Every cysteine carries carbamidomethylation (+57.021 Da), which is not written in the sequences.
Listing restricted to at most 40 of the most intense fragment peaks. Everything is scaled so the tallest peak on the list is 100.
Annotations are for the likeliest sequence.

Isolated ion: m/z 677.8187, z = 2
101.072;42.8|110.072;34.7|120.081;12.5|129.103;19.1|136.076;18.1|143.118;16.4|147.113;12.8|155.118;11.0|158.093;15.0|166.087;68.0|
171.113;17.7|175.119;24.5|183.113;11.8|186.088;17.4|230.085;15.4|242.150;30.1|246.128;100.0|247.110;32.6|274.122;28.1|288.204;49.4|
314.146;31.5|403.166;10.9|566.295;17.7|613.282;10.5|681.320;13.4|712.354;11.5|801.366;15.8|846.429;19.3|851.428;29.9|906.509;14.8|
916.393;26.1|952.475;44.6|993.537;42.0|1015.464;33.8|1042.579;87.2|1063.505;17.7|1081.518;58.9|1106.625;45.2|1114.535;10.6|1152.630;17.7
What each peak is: y1 at 175.119, y2 at 288.204, y4 at 566.295, y5 at 681.320, y7 at 851.428, y8 at 952.475, y9 at 1081.518, b2 at 274.122, b3 at 403.166, y1-NH3 at 158.093, y9-H2O at 1063.505, a2 at 246.128, immonium Y at 136.076
Candidates:
- CIETGIDYDIR (0.99)
PTMs: only the fixed ones; Elemental formula: C57H91N15O21S; Monoisotopic mass: 1353.6235 Da; Precursor mass error: -0.5 ppm; Bonds covered: 7 of 10; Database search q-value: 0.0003; Neutral mass: 1353.623 Da

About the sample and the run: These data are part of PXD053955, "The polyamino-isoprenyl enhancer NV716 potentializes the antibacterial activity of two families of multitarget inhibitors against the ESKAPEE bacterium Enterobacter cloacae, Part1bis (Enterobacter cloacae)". Organism: Enterobacter cloacae. Recorded for this sample: strain: ATCC 23355; material: cell lysate; extract: streptavidin enrichment of click-labelled proteins. Proteins were cut into peptides with trypsin. Spectrometer: Q Exactive Plus. These are deconvoluted peaks, so an ion of higher charge, the precursor included, can appear at its 1+ m/z.